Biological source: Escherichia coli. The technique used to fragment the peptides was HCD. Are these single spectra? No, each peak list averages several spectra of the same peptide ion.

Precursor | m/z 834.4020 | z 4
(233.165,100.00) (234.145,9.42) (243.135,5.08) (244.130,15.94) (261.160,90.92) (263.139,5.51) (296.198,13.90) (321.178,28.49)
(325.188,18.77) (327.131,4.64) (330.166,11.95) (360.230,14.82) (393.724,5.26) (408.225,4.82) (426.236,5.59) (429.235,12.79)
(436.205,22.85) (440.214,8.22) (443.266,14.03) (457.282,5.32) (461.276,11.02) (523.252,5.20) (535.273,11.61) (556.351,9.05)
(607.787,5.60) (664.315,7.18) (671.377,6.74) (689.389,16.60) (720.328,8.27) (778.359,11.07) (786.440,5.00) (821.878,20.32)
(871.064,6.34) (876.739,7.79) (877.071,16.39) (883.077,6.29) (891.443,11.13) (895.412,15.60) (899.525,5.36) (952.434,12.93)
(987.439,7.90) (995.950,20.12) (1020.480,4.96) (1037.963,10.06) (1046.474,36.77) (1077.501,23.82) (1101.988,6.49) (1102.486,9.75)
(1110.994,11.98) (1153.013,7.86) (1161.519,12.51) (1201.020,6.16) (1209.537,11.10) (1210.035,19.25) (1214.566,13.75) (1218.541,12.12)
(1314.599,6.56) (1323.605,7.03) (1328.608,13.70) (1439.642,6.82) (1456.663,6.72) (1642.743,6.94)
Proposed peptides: {"FLVTIDPLNTETSNFWQNHGELNEVDSSK": "99%"}
Modifications: none
Chemical formula: C147H220N38O51
Calculated mass: 3333.5790 Da
Explained intensity: 88%
Protein: Formate dehydrogenase-O major subunit (fdoG, P32176)
Residues: 578-606
Species: Escherichia coli
Residues whose order the peaks leave open: F1-L2, I5-D6, S28-K29
Identified fragments: a2 = 233.165, b2 = 261.160, y18++ = 1046.474, y3 = 321.178, y10 = 1077.501, y4 = 436.205, y14++ = 821.878, y17++ = 995.950, y21-NH3++ = 1210.035, int(PLN) = 325.188, b6 = 689.389, y15++ = 895.412, b3 = 360.230, b4-H2O = 443.266, y11 = 1214.566, y12 = 1328.608, y16++ = 952.434, int(VTID) = 429.235, y20++ = 1161.519, y21++ = 1218.541, y19++ = 1110.994, int(TID) = 330.166, y5 = 535.273, y8 = 891.443, y21-H2O++ = 1209.537, y7 = 778.359, b4 = 461.276, y18-NH3++ = 1037.963, y19-NH3++ = 1102.486, y2 = 234.145, b5-H2O = 556.351, y13-NH3++ = 720.328, int(DPLN) = 440.214, y17-NH3++ = 987.439, y20-NH3++ = 1153.013, y6 = 664.315, y23++ = 1323.605, y14 = 1642.743, y13-NH3 = 1439.642, b6-H2O = 671.377, y13 = 1456.663, y23-H2O++ = 1314.599, y19-H2O++ = 1101.988, y11++ = 607.787, int(PLNT) = 426.236, b8 = 899.525, int(EL) = 243.135, b7 = 786.440, y9 = 1020.480